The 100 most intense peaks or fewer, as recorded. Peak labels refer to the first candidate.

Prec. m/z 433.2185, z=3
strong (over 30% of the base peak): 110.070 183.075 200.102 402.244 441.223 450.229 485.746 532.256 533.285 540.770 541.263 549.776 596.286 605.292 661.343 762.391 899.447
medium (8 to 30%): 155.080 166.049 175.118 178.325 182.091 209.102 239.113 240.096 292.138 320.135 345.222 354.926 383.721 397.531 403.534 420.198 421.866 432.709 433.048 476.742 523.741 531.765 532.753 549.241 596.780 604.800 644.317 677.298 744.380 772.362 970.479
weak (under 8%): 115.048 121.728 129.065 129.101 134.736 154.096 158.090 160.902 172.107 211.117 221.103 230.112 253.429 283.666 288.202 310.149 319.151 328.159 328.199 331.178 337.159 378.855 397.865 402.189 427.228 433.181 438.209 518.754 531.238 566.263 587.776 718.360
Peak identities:
- y1+ +R, 175.12
- y2+ +L, 288.20
- y3+ +G, 345.22
- y4+ +G, 402.24
- y5+ +M, 533.29
- y6+ +Q, 661.34
- y6++, 331.18
- y7+ +T, 762.39
- y8+ +H, 899.45
- y8++, 450.23
- y9+ +A, 970.48
- y9++, 485.75
- y10++ +Q, 549.78
- b2+ +AQ, 200.10
- b3+ +Q, 328.16
- b6++ +AHT, 319.15
- y1-NH3+, 158.09
- y3-NH3+, 328.20
- y6-NH3+, 644.32
- y7-H2O+, 744.38
- y8-H2O++, 441.22
- y9-H2O++, 476.74
- y10-H2O++, 540.77
- y10-NH3++, 541.26
- y11-H2O++, 604.80
- y11-NH3++, 605.29
- b2-H2O+, 182.09
- b2-NH3+, 183.08
- b3-H2O+, 310.15
- a2+, 172.11
- internal AH, 209.10
- internal HT-CO, 211.12
- internal HT-H2O, 221.10
- internal TQ, 230.11
- internal HT, 239.11
- internal QAH, 337.16
- internal QAHT, 438.21
- imm. H, 110.07
Leading candidate: AQQAHTQMGGLR
Certainty: 0.99
Modifications: none; Chemical formula: C52H88N20O17S; Mass error: -1.6 ppm; Bonds covered: 10 of 11; Neutral mass: 1296.634 Da; Residues the ladder does not order: A1-Q2

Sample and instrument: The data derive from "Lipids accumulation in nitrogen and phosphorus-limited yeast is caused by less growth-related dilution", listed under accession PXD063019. The study's record names Yarrowia lipolytica and Rhodotorula toruloides. Proteins were cut into peptides with trypsin. Fragmentation = HCD.